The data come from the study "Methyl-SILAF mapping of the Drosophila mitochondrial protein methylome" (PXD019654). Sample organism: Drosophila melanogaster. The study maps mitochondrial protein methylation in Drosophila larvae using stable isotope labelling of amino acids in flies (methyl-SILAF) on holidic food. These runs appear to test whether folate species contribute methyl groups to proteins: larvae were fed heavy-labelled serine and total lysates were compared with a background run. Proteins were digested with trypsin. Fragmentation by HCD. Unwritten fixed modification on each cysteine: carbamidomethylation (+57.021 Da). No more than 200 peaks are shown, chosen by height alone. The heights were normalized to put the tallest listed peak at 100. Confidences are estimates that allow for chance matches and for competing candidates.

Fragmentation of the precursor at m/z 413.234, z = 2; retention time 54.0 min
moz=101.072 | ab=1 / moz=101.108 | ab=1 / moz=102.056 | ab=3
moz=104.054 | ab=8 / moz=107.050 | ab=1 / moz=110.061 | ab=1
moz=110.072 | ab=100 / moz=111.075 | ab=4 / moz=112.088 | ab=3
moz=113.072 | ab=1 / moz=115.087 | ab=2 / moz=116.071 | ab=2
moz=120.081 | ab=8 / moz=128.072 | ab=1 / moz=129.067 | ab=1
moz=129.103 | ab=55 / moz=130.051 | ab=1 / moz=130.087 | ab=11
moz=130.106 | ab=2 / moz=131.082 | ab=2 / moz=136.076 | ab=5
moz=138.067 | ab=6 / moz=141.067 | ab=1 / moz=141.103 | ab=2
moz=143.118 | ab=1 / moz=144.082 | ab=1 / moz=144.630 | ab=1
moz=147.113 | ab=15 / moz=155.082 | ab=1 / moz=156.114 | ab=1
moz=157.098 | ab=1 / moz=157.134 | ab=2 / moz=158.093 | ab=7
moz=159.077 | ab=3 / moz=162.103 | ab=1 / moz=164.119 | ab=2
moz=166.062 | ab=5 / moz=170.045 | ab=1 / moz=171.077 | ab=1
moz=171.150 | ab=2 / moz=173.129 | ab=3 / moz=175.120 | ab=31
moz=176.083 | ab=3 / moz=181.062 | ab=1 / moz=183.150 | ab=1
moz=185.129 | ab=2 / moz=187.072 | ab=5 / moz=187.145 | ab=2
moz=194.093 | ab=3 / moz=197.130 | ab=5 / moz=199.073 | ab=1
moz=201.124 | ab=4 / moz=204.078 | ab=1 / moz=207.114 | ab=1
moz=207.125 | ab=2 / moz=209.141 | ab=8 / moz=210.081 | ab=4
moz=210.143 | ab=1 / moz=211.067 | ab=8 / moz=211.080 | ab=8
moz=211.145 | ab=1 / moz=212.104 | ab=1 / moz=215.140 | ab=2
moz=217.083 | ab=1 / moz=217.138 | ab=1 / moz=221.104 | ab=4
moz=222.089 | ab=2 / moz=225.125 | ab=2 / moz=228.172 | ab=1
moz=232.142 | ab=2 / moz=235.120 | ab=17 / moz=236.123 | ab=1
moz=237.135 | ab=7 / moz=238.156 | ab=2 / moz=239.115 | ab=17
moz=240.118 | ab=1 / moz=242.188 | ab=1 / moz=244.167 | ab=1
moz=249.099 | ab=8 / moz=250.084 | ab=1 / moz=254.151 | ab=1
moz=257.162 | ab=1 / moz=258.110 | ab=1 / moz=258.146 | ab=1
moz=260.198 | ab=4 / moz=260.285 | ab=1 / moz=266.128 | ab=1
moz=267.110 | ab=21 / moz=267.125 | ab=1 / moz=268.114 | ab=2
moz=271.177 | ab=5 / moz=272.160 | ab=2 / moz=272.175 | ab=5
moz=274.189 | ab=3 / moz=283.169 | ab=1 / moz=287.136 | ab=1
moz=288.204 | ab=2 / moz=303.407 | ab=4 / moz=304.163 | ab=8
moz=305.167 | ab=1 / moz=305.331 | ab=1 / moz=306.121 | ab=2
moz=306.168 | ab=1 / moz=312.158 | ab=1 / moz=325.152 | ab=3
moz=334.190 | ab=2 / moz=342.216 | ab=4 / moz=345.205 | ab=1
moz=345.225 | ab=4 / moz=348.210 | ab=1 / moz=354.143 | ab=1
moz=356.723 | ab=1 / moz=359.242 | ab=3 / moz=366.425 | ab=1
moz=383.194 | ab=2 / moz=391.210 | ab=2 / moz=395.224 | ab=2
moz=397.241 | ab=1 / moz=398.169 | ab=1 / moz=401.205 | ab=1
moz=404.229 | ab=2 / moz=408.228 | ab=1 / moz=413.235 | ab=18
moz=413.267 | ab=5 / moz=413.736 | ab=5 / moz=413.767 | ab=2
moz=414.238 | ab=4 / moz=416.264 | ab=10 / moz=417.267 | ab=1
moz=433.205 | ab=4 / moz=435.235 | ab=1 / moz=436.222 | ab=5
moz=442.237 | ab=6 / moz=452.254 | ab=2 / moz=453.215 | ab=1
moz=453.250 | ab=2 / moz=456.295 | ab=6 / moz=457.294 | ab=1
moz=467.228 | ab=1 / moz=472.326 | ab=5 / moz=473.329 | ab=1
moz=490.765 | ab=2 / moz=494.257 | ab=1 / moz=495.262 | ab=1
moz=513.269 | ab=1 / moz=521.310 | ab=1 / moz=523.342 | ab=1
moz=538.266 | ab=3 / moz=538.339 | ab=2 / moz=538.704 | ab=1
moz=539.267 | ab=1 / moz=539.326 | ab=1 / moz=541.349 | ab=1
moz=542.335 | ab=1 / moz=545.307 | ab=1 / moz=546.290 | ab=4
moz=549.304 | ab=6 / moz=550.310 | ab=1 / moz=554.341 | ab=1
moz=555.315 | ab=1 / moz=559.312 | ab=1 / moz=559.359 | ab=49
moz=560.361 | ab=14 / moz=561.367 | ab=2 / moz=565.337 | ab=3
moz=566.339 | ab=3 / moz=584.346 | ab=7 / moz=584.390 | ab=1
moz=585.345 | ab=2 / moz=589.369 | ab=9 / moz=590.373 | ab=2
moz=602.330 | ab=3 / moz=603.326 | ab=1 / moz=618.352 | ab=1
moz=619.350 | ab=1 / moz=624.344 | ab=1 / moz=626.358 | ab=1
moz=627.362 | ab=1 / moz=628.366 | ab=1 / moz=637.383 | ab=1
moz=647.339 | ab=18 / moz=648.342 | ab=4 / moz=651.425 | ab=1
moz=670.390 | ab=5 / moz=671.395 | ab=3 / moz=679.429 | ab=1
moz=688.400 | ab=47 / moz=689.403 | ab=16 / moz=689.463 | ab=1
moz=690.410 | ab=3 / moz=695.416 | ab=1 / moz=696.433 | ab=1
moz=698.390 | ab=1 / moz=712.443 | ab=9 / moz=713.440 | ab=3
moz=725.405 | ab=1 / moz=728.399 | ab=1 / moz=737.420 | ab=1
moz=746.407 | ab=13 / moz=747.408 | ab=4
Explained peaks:
y1 +R	175.12
y2 +L	288.20
y3 +A	359.24
y4 +L	472.33
y5 +S	559.36
y6 +E	688.40
b2 +HE	267.11
b3 +S	354.14
b4 +L	467.23
b5 +A	538.27
y1-NH3	158.09
y2-NH3	271.18
y3-NH3	342.22
y5-H2O	541.35
y5-NH3	542.34
y6-H2O	670.39
b2-H2O	249.10
a2	239.12
p-H2O 2+	404.23
p 2+	413.24
internal-LA-CO	157.13
internal-SL-CO	173.13
internal-LA	185.13
internal-ES-H2O	199.07
internal-SL	201.12
internal-ES	217.08
internal-SLA-H2O	254.15
internal-SLA	272.16
internal-ESLA	401.21
imm(E)	102.06
imm(H)	110.07
imm(R-NH3)	112.09
imm(H) isotope	111.08
a2 isotope	240.12
b2 isotope	268.11
p 2+ isotope	413.74
p 2+ 2nd isotope	414.24
y4 isotope	473.33
b5 isotope	539.27
y5 isotope	560.36
y5 2nd isotope	561.37
y6-H2O isotope	671.40
y6 isotope	689.40
y6 2nd isotope	690.41
Putative peptide: HESLALR (0.99)
Modifications: none; Elemental formula: C35H60N12O11; Monoisotopic mass: 824.4505 Da; Share of listed intensity explained: 46%; Bond coverage: 6 of 6; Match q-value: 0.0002; Taxon: Drosophila melanogaster
Apparently also in the isolation window: MKPHVTIEER, 3+, precursor 413.89. Ions: y2 304.16, y3 433.21, b4 494.26, y4 546.29, y5 647.34, y6 746.41